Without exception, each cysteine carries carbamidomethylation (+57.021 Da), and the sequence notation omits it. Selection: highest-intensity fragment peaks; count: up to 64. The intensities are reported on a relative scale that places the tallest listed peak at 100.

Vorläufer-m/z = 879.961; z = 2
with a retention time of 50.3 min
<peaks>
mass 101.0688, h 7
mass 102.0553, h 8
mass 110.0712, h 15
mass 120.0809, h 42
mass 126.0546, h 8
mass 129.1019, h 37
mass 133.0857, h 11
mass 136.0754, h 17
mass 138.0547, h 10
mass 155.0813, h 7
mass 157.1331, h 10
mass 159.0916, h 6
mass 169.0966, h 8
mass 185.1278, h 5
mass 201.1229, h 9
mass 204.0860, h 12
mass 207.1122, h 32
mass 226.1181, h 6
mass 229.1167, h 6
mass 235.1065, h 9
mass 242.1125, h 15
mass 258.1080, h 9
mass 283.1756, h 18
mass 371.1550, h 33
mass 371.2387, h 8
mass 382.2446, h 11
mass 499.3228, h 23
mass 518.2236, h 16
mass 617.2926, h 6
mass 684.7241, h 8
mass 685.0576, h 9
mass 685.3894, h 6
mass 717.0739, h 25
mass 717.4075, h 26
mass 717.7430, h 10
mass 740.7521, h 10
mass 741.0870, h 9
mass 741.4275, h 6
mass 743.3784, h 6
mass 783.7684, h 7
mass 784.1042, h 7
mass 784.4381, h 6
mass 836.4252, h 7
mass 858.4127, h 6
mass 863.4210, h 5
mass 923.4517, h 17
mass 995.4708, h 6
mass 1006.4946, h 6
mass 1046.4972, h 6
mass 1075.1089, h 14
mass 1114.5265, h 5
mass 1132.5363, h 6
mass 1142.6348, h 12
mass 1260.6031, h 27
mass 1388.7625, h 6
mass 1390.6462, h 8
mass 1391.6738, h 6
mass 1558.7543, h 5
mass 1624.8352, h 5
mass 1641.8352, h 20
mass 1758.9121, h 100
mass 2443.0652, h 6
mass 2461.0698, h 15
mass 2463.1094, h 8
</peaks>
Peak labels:
m/z 499.3228: y5
m/z 1142.6348: y10
m/z 1388.7625: y12 +FV
m/z 242.1125: b2 +[Acetyl]-AQ
m/z 371.1550: b3 +E
m/z 518.2236: b4 +F
m/z 617.2926: b5 +V
m/z 1132.5363: b9
m/z 1260.6031: b10 +Q
m/z 1641.8352: b14
m/z 1114.5265: b9-H2O
m/z 1758.9121: precursor
m/z 283.1756: internal PGK
m/z 382.2446: internal PGKV
m/z 102.0553: E immonium
m/z 120.0809: F immonium
Interpretation: [Acetyl]-AQEFVNCKIQPGKVV
Confidence: confident
Other contenders: nothing close
PTMs: acetylation on the N-terminus
Theoretical neutral mass: 1757.9134 Da
Intensity explained: 42%
Backbone bonds with an ion: 7 of 14
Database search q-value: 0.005
Species: Homo sapiens
Measured neutral mass: 1757.907 Da

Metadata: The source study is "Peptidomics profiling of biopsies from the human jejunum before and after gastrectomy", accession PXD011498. Species sampled: Homo sapiens. The sample: material: jejunum biopsy tissue; extract: peptides, guanidine HCl homogenate, acetonitrile precipitation, HLB solid phase extraction, reduced and alkylated. The spectra come from peptides that were not subjected to protease digestion. Instrument = Q Exactive.